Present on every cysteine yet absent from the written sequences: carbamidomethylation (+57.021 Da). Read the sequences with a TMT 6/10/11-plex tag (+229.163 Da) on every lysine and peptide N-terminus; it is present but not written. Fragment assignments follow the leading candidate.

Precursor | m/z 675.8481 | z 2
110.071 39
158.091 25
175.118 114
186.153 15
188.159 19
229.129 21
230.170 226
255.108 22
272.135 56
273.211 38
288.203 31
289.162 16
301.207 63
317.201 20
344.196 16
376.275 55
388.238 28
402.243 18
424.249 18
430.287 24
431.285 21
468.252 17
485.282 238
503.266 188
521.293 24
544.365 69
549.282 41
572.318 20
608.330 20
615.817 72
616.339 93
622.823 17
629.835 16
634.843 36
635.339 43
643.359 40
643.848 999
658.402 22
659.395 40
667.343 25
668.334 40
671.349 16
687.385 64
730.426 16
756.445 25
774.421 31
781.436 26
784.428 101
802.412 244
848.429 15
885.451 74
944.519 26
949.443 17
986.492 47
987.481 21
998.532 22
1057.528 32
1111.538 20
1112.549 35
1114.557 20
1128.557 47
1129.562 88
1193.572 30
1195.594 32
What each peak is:
y1 +R	175.118
y2 +N	289.162
y3 +I	402.243
y4 +M(ox)	549.282
y7 +LAD	848.429
b1 +A	301.207
b2 +S	388.238
b3 +D	503.266
b5 +LA	687.385
b6 +D	802.412
b7 +M(ox)	949.443
y1-NH3	158.091
y2-NH3	272.135
y4-CH4SO	485.282
y6-CH4SO	671.349
y7-CH4SO	784.428
y9-CH4SO	986.492
b7-CH4SO	885.451
b8-CH4SO	998.532
a1	273.211
a5	659.395
a6	774.421
parent-CH4SO++	643.848
intact tag	230.170
Likeliest peptide: ASDLADM(ox)INR
Conf.: 0.99
PTMs: oxidation on M7
Formula: C52[13C]4H96N15[15N]O20S
Backbone bonds with an ion: 8 of 9
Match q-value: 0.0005
Protein: DNA ligase 3 (Lig3, P97386)

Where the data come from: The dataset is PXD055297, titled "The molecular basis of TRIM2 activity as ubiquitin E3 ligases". Species in the dataset: Homo sapiens and Mus musculus. Recorded for this sample: method: TMT isobaric labelling, high pH reversed-phase fractionation, nanoLC-MS/MS DDA; fraction: fraction 10. Digestion was done with trypsin. Note that fragmentation was by HCD.